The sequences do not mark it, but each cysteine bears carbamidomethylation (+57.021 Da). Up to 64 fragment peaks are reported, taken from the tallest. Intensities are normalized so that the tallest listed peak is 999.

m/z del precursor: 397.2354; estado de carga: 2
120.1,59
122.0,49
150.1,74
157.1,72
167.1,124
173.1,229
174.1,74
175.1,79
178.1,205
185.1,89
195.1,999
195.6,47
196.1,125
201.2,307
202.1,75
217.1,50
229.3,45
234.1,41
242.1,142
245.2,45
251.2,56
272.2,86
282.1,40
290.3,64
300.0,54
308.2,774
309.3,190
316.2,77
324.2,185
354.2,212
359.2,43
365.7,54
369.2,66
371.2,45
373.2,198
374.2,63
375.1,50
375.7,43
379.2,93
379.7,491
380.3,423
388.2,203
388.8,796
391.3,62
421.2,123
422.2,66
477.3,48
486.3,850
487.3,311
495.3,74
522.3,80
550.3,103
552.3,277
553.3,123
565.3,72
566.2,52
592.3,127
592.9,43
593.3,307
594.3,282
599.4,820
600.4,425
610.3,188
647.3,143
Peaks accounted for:
ion	m/z
y1	175.1
y2	272.2
y3	373.2
y4	486.3
y5	599.4
b2	195.1
b3	308.2
b4	421.2
b5	522.3
y1-H2O	157.1
b3-H2O	290.3
a2	167.1
p-H2O(2+)	388.2
y3 13C	374.2
y4 13C	487.3
y5 13C	600.4
Peptide call: GHILTPR
Match confidence: confident, 99%
Chemical formula: C35H60N12O9
Calculated monoisotopic mass: 792.4606 Da
Error: -5.5 ppm
Protein: TIR domain-containing protein (AB1Y20_013574, A0AB34IFY8)

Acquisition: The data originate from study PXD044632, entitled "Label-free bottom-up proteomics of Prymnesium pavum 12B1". Taxon: Prymnesium parvum. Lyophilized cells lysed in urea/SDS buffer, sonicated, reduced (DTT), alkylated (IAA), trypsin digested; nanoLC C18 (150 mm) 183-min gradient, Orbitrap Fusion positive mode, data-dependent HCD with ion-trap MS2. The sample: strain: 12B1; material: lyophilized cell pellet; extract: tryptic peptides (urea/SDS lysate). Cleavage enzyme: trypsin. Mass spectrometer: Orbitrap Fusion. Fragmentation method: CID. Fragments were measured at unit resolution, so match them within 0.5 m/z.